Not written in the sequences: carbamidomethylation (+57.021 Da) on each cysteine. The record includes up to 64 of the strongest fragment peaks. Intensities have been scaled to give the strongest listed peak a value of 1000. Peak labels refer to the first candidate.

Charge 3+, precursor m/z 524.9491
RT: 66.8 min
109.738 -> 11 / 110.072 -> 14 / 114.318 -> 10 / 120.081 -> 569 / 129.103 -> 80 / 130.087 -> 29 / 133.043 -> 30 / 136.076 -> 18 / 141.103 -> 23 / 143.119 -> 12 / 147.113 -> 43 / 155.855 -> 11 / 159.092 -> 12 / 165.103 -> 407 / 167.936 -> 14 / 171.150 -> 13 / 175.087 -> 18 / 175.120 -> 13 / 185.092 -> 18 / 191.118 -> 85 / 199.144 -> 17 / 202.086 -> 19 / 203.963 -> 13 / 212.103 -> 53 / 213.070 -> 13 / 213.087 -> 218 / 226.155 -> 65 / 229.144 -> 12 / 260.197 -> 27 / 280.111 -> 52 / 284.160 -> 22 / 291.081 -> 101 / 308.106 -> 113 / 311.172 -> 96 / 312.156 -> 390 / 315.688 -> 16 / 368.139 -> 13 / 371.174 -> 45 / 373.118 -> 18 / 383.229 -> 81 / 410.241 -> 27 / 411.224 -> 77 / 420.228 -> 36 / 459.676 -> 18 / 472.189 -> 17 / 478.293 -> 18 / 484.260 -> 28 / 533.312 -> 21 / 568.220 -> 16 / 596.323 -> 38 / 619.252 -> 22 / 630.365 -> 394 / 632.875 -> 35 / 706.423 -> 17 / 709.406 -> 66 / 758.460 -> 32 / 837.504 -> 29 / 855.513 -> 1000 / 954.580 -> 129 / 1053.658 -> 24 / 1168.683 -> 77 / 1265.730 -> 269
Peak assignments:
y1 +K: 147.113
y2 +I: 260.197
y3 +C: 420.228
y4 +L: 533.312
y5 +P: 630.365
y5++: 315.688
y6 +K: 758.460
y7 +P: 855.513
y8 +V: 954.580
y9 +V: 1053.658
y10 +N(+0.98): 1168.683
y11 +P: 1265.730
b2 +FC: 308.106
b5 +PN(+0.98)V: 619.252
y1-H2O: 129.103
y1-NH3: 130.087
a2: 280.111
internal VV-CO: 171.150
internal PN(+0.98)-CO: 185.092
internal VV: 199.144
internal PN(+0.98): 213.087
internal PK: 226.155
internal PN(+0.98)V: 312.156
internal PLC: 371.174
internal CPN(+0.98): 373.118
internal PN(+0.98)VV: 411.224
internal CPN(+0.98)V: 472.189
internal PLCI: 484.260
internal PKPLC: 596.323
internal PKPLCI: 709.406
imm. F: 120.081
imm. C(cam): 133.043
Peptide call: FCPN(+0.98)VVPKPLCIK [high]
Modifications: deamidation on N4
Precursor error: +3.2 ppm
Share of listed intensity explained: 76%
Precursor neutral mass: 1571.825 Da

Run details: The biological material was derived from Apis mellifera. Conditions of this sample: material: crude venom. Enzymatic digestion was performed using trypsin. Acquisition was done on Q Exactive HF-X.